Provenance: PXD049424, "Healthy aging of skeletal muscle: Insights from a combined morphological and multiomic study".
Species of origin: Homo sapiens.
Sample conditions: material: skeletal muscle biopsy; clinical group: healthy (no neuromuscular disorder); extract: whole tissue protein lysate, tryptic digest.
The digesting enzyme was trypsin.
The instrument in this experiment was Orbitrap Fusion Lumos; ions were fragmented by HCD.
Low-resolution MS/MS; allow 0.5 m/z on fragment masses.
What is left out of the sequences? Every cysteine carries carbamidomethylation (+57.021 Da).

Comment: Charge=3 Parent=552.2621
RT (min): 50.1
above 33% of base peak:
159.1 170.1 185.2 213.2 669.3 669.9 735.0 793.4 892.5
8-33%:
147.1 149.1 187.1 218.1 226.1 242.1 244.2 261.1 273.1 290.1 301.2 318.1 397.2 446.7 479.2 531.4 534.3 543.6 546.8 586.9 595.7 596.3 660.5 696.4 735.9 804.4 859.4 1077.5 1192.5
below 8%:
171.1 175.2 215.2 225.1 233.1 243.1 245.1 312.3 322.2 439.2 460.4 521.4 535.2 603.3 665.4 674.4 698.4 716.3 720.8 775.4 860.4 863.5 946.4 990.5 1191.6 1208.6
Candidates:
- WMFETRPLDSMNK: 99%
Modified residues: none | Molecular formula: C73H111N19O21S2 | Share of listed intensity explained: 30% | Bonds covered: 7 of 12 | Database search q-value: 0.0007 | Source protein: Xin actin-binding repeat-containing protein 2 (XIRP2, A4UGR9) | Residues: 481-493 | Taxon: Homo sapiens | Measured neutral mass: 1653.764 Da
Assignments: 147.1 y1, 261.1 y2, 479.2 y4, 804.4 y7, 595.7 y10^2, 669.3 y11^2, 446.7 y11^3, 735.0 y12^2, 318.1 b2, 244.2 y2-NH3, 586.9 y10-H2O^2, 660.5 y11-H2O^2, 290.1 a2, 531.4 b8^2 or y9^2, 159.1 immonium W